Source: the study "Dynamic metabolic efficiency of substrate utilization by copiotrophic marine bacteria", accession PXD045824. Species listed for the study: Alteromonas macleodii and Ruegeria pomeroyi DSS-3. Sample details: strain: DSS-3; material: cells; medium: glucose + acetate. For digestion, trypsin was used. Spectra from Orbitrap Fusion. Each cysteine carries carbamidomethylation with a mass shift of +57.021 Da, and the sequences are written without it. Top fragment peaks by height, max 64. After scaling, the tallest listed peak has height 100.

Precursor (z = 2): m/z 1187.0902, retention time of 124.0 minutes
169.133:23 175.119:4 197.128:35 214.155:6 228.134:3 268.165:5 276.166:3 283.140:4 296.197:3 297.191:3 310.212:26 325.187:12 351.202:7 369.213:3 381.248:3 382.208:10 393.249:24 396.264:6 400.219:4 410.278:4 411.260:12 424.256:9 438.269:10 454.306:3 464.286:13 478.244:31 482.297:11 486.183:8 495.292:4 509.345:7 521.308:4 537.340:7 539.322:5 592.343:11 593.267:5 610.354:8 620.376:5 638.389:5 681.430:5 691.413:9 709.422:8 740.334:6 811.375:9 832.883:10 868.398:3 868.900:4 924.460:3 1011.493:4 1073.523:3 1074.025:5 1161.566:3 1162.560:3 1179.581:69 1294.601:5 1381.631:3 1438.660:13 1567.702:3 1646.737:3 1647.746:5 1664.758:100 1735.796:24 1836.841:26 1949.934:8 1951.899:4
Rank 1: AGVPVLTAPEGSDPASLAFDAMTR
Reliability: confident
Elemental formula: C103H165N27O35S | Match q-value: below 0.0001 | Source protein: Signal recognition particle receptor FtsY (ftsY, Q5LTS4) | Residues whose order the peaks leave open: A1-V3, P14-A15, A21-M22
Ions assigned: y_1 at 175.119; y_2 at 276.166; y_4 at 478.244; y_5 at 593.267; y_6 at 740.334; y_7 at 811.375; y_8 at 924.460; y_9 at 1011.493; y_11 at 1179.581; y_12 at 1294.601; y_13 at 1381.631; y_14 at 1438.660; y_15 at 1567.702; y_16 at 1664.758; y_16++ at 832.883; y_17 at 1735.796; y_17++ at 868.398; y_18 at 1836.841; y_19 at 1949.934; y_21++ at 1073.523; b_3 at 228.134; b_4 at 325.187; b_5 at 424.256; b_6 at 537.340; b_7 at 638.389; b_8 at 709.422; y_11-H2O at 1161.566; y_11-NH3 at 1162.560; y_16-H2O at 1646.737; b_7-H2O at 620.376; b_8-H2O at 691.413; a_4 at 297.191; a_6 at 509.345; a_8 at 681.430; internal-VP-CO at 169.133; internal-VP at 197.128; internal-VPV at 296.197; internal-PVL at 310.212; internal-PASL at 369.213; internal-PVLT at 411.260; internal-PVLTA at 482.297; internal-PEGSD at 486.183; y_17++ M+1 at 868.900; y_21++ M+1 at 1074.025; y_16-H2O M+1 at 1647.746